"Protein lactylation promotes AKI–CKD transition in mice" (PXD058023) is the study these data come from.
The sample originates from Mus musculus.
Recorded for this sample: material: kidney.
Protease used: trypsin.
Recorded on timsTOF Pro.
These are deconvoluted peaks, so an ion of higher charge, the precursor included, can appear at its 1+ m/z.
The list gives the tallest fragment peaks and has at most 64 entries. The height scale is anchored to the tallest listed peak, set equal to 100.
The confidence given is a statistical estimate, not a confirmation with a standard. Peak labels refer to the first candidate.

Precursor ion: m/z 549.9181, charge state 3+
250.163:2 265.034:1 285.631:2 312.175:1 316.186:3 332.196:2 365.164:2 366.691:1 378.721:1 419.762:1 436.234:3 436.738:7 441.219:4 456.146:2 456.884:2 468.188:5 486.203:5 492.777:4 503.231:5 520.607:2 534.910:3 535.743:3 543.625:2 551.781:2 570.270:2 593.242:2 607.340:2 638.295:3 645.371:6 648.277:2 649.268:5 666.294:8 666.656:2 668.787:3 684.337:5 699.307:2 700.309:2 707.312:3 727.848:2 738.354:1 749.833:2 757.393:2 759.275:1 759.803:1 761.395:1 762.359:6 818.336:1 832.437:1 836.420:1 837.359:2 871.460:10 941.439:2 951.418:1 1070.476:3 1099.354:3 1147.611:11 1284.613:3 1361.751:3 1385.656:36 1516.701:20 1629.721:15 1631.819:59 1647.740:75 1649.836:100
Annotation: 312.175 (y2); 441.219 (y3); 570.270 (y4); 285.631 (y4++); 699.307 (y5); 941.439 (y7); 1070.476 (y8); 535.743 (y8++); 1284.613 (y9); 1385.656 (y10); 1516.701 (y11); 707.312 (b5); 668.787 (b10++); 818.336 (b6-H2O); 1647.740 (precursor)
Call: MMTK[hydroxyisobutyryl]EELEEEHR - 0.85
Modified residues: hydroxyisobutyrylation on K4
Formula: C67H110N18O26S2
Monoisotopic mass: 1646.7280 Da
Mass error: +2.7 ppm
Source protein: Matrix-remodeling-associated protein 7 (Mxra7, Q9CZH7)
Location: 130-141
Observed mass: 1646.732 Da